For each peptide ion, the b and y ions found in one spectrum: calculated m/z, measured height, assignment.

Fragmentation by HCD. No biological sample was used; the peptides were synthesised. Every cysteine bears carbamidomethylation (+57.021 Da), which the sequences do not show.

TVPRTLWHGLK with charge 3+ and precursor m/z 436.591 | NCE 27
147.113 3 y1
201.123 7 b2
227.642 1 y4²⁺
260.197 1 y2
317.218 3 y3
454.277 2 y4
554.325 100 y9²⁺
555.325 12 b5
581.330 1 b10²⁺
603.859 2 y10²⁺
640.357 1 y5
668.409 1 b6
854.488 1 y7
1048.569 1 b9

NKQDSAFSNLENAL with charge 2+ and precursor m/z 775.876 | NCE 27
132.102 12 y1
203.139 27 y2
243.145 23 b2
317.182 27 y3
371.204 17 b3
446.225 10 y4
486.231 22 b4
496.725 9 b9²⁺
553.267 23 b10²⁺
559.309 7 y5
573.263 16 b5
617.789 19 b11²⁺
644.300 39 b6
673.352 3 y6
674.810 27 b12²⁺
710.329 100 b13²⁺
760.384 9 y7
791.368 55 b7
878.400 21 b8
907.452 7 y8
978.489 3 y9
992.443 35 b9
1105.527 34 b10
1234.570 53 b11
1308.607 3 y12
1348.613 13 b12
1419.650 3 b13

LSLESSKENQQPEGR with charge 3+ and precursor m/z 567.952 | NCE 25
175.119 2 y1
201.123 60 b2
229.622 10 y4²⁺
232.140 6 y2
314.207 4 b3
361.183 1 y3
443.250 11 b4
458.236 71 y4
543.270 7 y9²⁺
558.780 13 b10²⁺
586.294 13 y5
586.786 19 y10²⁺
617.314 2 b6
622.810 10 b11²⁺
630.302 80 y11²⁺
694.824 77 y12²⁺
714.353 3 y6
751.366 100 y13²⁺
794.882 68 y14²⁺
828.396 2 y7
957.438 4 y8
988.495 2 b9
1116.553 2 b10

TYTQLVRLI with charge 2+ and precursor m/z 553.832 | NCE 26
132.102 2 y1
245.186 5 y2
265.118 38 b2
366.166 9 b3
371.253 1 y6²⁺
401.287 21 y3
421.777 18 y7²⁺
431.743 7 b7²⁺
488.285 2 b8²⁺
494.225 3 b4
500.355 36 y4
503.308 3 y8²⁺
607.309 5 b5
613.440 44 y5
706.377 2 b6
741.498 34 y6
842.546 100 y7
862.478 8 b7
975.562 4 b8
1005.609 2 y8

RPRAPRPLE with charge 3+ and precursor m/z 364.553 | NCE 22
148.060 88 y1
205.635 83 b3²⁺
241.153 52 b4²⁺
254.161 11 b2
358.197 44 y3
367.730 38 b6²⁺
419.748 15 y7²⁺
468.275 100 y8²⁺
611.351 79 y5
682.388 48 y6

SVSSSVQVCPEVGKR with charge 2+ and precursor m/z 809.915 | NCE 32
175.119 15 y1
187.108 29 b2
274.140 11 b3
360.235 18 y3
361.172 4 b4
448.204 3 b5
459.304 11 y4
536.782 5 y9²⁺
629.832 11 y11²⁺
673.348 11 y12²⁺
685.399 55 y6
716.864 23 y13²⁺
774.399 3 b8
845.430 100 y7
944.498 72 y8
1072.557 95 y9
1171.625 34 y10
1258.657 19 y11
1345.689 6 y12
1432.721 20 y13

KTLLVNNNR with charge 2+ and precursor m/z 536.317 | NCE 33
175.119 9 y1
230.150 3 b2
343.234 2 b3
403.205 2 y3
456.318 1 b4
517.248 13 y4
616.316 100 y5
729.400 25 y6
842.484 33 y7
943.532 34 y8

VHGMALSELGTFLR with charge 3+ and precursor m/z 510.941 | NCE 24
175.119 3 y1
218.139 1 y3²⁺
237.135 4 b2
248.620 1 b5²⁺
268.663 2 y4²⁺
288.203 4 y2
294.156 1 b3
297.174 1 y5²⁺
305.163 2 b6²⁺
348.679 3 b7²⁺
353.716 5 y6²⁺
413.200 8 b8²⁺
418.237 1 y7²⁺
425.197 2 b4
435.271 11 y3
461.753 1 y8²⁺
469.742 3 b9²⁺
496.234 11 b5
498.253 2 b10²⁺
518.295 1 y9²⁺
536.319 16 y4
548.776 1 b11²⁺
593.341 100 y5
609.318 24 b6
696.350 9 b7
706.425 23 y6
825.392 56 b8
835.467 5 y7
922.499 3 y8
938.476 2 b9
995.498 1 b10
1096.546 1 b11

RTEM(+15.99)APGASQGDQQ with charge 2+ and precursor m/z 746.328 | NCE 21
147.076 23 y1
258.156 3 b2
275.135 18 y2
387.199 5 b3
390.162 5 y3
415.695 1 b8²⁺
447.183 22 y4
459.211 1 b9²⁺
523.240 1 b10²⁺
534.234 17 b4
551.751 2 b11²⁺
575.242 17 y5
605.271 100 b5
609.264 9 b12²⁺
662.274 37 y6
673.294 51 b13²⁺
702.324 5 b6
733.311 4 y7
759.345 7 b7
790.333 3 y8
830.383 48 b8
887.385 68 y9
917.415 22 b9
958.422 11 y10
1045.473 29 b10
1102.495 7 b11
1105.458 3 y11
1217.521 21 b12
1234.500 1 y12
1345.580 19 b13

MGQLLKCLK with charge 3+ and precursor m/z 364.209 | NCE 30
147.113 89 y1
260.197 44 y2
317.128 11 b3
331.207 9 y5²⁺
387.749 29 y6²⁺
420.228 100 y3
430.212 12 b4
480.289 62 y8²⁺
548.323 100 y4
661.407 91 y5
774.491 83 y6

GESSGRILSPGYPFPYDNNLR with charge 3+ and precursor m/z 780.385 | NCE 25
175.119 2 y1
187.071 4 b2
274.103 1 b3
288.203 1 y2
344.175 1 b7²⁺
361.135 1 b4
397.693 1 y6²⁺
400.717 1 b8²⁺
402.246 1 y3
444.233 1 b9²⁺
446.220 79 y7²⁺
492.759 1 b10²⁺
516.289 7 y4
519.754 7 y8²⁺
521.270 8 b11²⁺
568.280 57 y9²⁺
574.258 1 b6
602.801 37 b12²⁺
631.316 7 y5
649.812 6 y10²⁺
651.328 25 b13²⁺
687.342 2 b7
724.862 10 b14²⁺
726.849 11 y12²⁺
770.365 3 y13²⁺
773.388 1 b15²⁺
794.379 8 y6
800.426 11 b8
887.458 19 b9
891.432 100 y7
984.511 1 b10
990.010 1 y17²⁺
1033.526 1 y18²⁺
1038.500 11 y8
1041.532 15 b11
1077.042 3 y19²⁺
1135.553 44 y9
1204.596 45 b12
1298.616 1 y10
1355.638 1 y11
1448.717 6 b14
1452.691 1 y12